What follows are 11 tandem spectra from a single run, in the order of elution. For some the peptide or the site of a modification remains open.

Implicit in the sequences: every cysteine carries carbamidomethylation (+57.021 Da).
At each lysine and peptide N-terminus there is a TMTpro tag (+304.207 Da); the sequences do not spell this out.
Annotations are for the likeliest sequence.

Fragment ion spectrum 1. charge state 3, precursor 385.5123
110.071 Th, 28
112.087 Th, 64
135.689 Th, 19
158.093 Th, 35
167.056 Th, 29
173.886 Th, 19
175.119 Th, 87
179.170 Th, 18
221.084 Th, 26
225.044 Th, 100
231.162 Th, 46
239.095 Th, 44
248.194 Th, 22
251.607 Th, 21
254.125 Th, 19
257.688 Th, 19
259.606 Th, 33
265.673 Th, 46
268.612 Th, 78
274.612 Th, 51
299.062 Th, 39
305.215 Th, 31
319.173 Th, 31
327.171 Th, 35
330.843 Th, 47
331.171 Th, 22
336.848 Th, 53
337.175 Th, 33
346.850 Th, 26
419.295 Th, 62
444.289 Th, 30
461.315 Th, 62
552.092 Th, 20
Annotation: none
Ranked matches: no reliable match

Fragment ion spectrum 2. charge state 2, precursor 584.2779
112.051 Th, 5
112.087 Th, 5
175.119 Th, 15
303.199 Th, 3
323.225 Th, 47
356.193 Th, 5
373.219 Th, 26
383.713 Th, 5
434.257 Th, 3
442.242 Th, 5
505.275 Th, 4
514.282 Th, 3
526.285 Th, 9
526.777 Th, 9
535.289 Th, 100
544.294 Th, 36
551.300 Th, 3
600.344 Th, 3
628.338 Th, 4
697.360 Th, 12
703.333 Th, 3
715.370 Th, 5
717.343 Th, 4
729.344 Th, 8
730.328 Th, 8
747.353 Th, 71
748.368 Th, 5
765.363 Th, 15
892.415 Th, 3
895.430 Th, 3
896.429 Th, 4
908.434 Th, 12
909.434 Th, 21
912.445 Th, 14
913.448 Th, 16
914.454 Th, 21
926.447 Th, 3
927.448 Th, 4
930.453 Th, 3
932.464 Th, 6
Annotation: none
Ranked matches: no peptide assigned

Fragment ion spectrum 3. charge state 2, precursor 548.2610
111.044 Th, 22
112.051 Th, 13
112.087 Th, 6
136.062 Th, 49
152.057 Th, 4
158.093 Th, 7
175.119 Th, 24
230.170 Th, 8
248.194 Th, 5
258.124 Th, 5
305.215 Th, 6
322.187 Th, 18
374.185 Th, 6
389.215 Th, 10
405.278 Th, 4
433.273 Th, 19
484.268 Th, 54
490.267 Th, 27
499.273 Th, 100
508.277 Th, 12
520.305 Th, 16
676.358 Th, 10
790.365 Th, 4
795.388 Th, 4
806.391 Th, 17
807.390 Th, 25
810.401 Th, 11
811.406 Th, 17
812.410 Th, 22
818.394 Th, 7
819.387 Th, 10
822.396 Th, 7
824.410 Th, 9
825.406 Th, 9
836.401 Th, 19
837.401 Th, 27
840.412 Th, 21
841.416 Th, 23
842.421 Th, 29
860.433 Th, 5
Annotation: none
Ranked matches: no reliable match

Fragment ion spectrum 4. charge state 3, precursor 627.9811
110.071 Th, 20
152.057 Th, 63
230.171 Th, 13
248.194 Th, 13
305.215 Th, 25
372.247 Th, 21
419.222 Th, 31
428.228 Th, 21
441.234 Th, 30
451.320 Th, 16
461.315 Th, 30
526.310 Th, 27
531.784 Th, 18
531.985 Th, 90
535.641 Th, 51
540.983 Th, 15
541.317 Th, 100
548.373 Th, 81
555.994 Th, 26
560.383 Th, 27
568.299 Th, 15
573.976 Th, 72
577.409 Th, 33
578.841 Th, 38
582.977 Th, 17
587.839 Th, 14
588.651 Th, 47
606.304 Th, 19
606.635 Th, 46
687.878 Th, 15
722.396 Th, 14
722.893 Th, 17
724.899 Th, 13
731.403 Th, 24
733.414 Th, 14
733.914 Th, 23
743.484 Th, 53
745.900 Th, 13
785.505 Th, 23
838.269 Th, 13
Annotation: none
Ranked matches: unassigned

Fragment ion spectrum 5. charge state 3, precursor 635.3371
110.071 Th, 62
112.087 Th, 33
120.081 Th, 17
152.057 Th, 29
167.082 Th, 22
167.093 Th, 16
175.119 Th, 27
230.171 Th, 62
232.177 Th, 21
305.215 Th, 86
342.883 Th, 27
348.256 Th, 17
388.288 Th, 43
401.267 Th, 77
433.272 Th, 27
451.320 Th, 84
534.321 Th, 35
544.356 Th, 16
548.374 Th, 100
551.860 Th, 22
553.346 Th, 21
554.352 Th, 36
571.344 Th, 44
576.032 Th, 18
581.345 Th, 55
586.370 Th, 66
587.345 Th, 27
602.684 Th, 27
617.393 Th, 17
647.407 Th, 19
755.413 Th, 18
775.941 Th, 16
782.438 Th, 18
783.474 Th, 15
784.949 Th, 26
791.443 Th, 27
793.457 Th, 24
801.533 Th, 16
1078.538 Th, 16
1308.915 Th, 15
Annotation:
- 112.087: imm(R-NH3)
- 305.215: intact tag
- 401.267: y4 2+
- 433.272: b1
- 451.320: y1
- 534.321: b2
- 548.374: y2
- 602.684: precursor-H3PO4 3+
- 801.533: y4
Ranked matches:
1. QTPM(ox)ASS(ph)PRPK [0.55]
2. QTPM(ox)AS(ph)SPRPK [0.05]

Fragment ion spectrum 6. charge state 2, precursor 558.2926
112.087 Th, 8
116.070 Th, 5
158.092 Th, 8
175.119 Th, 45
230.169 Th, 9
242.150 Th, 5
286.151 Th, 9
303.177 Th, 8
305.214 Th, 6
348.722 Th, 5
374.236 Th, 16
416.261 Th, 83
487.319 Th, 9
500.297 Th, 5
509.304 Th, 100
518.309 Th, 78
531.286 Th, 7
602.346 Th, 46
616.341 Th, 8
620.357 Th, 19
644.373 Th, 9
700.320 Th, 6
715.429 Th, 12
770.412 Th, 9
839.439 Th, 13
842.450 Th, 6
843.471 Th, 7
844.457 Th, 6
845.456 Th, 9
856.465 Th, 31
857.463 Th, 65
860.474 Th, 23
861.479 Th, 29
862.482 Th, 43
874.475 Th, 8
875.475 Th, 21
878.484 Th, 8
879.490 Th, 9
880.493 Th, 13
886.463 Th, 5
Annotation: none
Ranked matches: not identified

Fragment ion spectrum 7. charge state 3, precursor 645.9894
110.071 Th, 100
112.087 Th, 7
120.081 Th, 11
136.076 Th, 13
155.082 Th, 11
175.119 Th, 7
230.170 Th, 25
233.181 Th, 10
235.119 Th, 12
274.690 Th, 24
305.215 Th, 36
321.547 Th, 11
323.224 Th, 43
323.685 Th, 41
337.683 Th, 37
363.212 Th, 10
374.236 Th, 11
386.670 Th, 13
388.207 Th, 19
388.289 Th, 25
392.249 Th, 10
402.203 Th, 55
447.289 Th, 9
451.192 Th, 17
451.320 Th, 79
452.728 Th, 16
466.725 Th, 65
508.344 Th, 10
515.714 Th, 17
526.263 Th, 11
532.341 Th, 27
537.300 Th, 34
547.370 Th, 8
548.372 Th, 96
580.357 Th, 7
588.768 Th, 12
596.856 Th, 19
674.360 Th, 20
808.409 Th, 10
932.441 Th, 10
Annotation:
- 110.071: imm(H)
- 120.081: imm(F)
- 136.076: imm(Y)
- 274.690: y2 2+
- 305.215: intact tag
- 337.683: b3-H3PO4 2+
- 386.670: b3 2+
- 402.203: b4-H3PO4 2+
- 451.192: b4 2+
- 451.320: y1
- 466.725: b5-H3PO4 2+
- 515.714: b5 2+
- 537.300: b2-H3PO4
- 548.372: y2
- 674.360: b3-H3PO4
- 932.441: b5-H3PO4
Ranked matches:
1. S(ph)YHEEFNPPK [0.60]

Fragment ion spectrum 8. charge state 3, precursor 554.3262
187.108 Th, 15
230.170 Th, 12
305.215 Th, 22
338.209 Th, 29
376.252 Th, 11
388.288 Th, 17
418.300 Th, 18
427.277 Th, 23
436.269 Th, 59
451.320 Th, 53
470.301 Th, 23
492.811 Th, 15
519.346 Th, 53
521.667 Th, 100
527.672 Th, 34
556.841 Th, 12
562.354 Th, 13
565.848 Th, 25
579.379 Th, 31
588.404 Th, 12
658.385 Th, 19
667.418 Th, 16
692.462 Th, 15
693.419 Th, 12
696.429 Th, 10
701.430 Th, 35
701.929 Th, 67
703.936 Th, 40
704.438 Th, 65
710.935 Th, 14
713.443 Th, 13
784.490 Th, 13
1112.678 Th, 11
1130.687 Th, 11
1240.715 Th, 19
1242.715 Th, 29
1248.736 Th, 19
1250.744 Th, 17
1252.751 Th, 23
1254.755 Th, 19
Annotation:
- 305.215: intact tag
- 338.209: b3 2+
- 436.269: b5-H3PO4 2+
- 451.320: y1
- 492.811: b6-H3PO4 2+
- 521.667: precursor-H3PO4 3+
- 556.841: b7-H3PO4 2+
- 562.354: y2-NH3
- 579.379: y2
- 658.385: b3-NH3
- 692.462: y3
- 1112.678: b7-H3PO4
Ranked matches:
1. VRDLT(ph)IQK [0.80]

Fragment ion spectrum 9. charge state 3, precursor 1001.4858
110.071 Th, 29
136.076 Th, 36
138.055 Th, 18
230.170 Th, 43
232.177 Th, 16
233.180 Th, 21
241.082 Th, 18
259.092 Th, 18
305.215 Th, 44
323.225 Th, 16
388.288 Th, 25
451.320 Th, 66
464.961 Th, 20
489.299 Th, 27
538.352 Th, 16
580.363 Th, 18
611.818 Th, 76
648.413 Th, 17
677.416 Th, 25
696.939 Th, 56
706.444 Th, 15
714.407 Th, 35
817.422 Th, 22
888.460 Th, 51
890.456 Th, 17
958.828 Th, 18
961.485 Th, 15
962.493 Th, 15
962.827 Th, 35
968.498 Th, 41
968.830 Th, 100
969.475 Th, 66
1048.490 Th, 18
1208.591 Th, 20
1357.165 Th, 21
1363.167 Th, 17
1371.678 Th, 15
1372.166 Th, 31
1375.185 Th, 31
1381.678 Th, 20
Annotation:
- 305.215: intact tag
- 451.320: y1
- 489.299: b3-H2O 2+
- 580.363: y2
- 969.475: y5
Ranked matches:
1. EKEEM(ox)EMEIMEMEEEK [0.30]
2. EKEEMEM(ox)EIMEMEEEK [0.15]
3. EKEEMEMEIM(ox)EMEEEK [0.10]

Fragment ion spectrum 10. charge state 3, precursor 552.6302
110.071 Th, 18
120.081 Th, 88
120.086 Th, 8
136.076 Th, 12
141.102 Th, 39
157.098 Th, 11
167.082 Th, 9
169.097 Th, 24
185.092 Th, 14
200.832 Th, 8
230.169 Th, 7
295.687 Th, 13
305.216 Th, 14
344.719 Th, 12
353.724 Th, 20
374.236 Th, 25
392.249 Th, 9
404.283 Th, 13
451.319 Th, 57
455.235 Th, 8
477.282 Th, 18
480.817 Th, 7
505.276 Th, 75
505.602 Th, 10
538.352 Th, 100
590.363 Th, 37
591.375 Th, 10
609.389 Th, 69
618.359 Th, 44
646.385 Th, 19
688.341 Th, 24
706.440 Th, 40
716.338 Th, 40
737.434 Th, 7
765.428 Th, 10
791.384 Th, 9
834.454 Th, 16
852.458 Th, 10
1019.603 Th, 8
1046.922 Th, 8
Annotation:
- 120.081: imm(F)
- 141.102: int. PA-CO
- 157.098: int. SP-CO
- 167.082: int. SP-H2O
- 169.097: int. PA
- 185.092: int. SP
- 305.216: intact tag
- 344.719: y4-H2O 2+
- 353.724: y4 2+
- 451.319: y1
- 505.276: b2-H3PO4
- 538.352: y2
- 591.375: y3-H2O
- 609.389: y3
- 618.359: b3-H3PO4
- 688.341: a3
- 706.440: y4
- 716.338: b3
- 765.428: b4-H3PO4
- 852.458: b5-H3PO4
Ranked matches:
1. S(ph)MIFSPASK [0.98]
PTMs: phosphorylation on S1; Monoisotopic mass: 1654.8651 Da

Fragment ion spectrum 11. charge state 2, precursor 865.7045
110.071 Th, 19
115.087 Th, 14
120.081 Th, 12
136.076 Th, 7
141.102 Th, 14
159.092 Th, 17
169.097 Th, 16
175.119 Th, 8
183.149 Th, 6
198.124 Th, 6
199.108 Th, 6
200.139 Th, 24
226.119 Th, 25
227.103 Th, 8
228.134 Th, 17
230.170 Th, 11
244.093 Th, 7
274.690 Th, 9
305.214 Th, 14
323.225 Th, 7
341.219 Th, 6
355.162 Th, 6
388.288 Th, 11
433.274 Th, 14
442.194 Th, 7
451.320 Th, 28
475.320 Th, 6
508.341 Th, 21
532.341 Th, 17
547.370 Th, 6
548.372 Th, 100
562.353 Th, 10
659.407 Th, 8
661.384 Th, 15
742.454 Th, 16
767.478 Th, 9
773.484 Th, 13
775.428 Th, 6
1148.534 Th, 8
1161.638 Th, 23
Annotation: none
Ranked matches: unassigned

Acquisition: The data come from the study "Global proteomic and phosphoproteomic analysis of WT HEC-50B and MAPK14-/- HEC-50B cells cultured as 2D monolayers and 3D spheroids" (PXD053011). Sample origin: Homo sapiens. Sample details: strain: HEC-50B; material: cells; time: 12 days culture; extract: phosphopeptides (Fe-NTA enrichment); mixed conditions: wild type and MAPK14 knockout, 2D monolayer and 3D spheroid; fraction: 1. The protease used was trypsin. MS2 spectra: HCD, acquired on Orbitrap Exploris 480.